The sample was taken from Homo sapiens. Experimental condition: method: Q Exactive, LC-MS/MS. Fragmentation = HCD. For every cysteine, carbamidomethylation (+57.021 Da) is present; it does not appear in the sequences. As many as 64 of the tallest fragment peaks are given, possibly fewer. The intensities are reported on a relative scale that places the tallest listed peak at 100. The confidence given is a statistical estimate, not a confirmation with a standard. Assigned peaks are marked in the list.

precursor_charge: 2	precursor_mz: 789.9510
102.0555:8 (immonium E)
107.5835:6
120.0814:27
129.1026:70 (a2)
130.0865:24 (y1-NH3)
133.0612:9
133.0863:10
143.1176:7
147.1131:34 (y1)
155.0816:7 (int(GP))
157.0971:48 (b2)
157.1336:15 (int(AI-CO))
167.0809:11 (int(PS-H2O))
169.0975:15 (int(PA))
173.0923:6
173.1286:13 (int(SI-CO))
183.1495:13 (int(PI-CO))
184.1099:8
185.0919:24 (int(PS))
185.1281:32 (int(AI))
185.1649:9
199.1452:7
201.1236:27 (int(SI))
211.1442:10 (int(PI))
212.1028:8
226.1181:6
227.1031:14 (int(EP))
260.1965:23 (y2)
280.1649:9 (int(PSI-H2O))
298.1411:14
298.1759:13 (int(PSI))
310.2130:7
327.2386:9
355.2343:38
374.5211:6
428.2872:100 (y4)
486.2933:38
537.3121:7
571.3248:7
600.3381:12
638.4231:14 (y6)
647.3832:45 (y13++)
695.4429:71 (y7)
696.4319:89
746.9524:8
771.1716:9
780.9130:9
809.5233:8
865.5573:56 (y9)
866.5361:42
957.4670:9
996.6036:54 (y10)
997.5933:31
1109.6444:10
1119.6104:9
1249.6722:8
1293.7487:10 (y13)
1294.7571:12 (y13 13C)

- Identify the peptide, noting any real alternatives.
  1. GVEPSIMGIGPIPAIK	99%

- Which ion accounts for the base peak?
  Peak at m/z 428.2872, assigned y4: the last 4 residues (PAIK), charge 1+.